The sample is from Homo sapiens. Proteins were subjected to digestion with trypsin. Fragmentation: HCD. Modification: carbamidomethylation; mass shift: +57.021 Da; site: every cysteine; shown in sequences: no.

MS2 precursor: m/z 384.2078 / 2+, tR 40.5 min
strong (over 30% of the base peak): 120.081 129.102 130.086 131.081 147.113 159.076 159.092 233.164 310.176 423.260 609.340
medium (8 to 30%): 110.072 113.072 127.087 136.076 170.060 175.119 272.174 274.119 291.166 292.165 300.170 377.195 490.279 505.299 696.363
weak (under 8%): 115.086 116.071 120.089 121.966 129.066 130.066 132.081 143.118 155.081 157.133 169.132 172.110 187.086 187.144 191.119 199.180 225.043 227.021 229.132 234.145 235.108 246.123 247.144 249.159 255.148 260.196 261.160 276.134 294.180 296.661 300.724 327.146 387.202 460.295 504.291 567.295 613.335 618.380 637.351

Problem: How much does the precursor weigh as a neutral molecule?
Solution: 766.401 Da. Working: subtract the proton mass 1.00728 from the m/z, then multiply by 2.

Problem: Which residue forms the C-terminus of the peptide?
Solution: The residue is lysine (K).

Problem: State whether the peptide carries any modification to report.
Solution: No reportable modification.

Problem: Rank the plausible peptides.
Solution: ASWLYK
P(correct): 0.99
Lower-ranked matches: none in contention

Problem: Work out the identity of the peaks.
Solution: 147.113 (y1); 310.176 (y2); 423.260 (y3); 609.340 (y4); 159.076 (b2); 129.102 (y1-H2O); 130.086 (y1-NH3); 292.165 (y2-H2O); 296.661 (y4-NH3^2); 327.146 (b3-H2O); 131.081 (a2); 246.123 (SW-CO internal); 272.174 (WL-CO internal); 274.119 (SW internal); 300.170 (WL internal); 387.202 (SWL internal); 136.076 (immonium Y); 159.092 (immonium W)

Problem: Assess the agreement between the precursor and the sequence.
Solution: The calculated m/z comes out at 384.2080, for an error of -0.4 ppm.

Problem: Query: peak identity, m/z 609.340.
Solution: The ion y4 gives the peak at m/z 609.340; it corresponds to the last 4 residues (WLYK), charge 1+.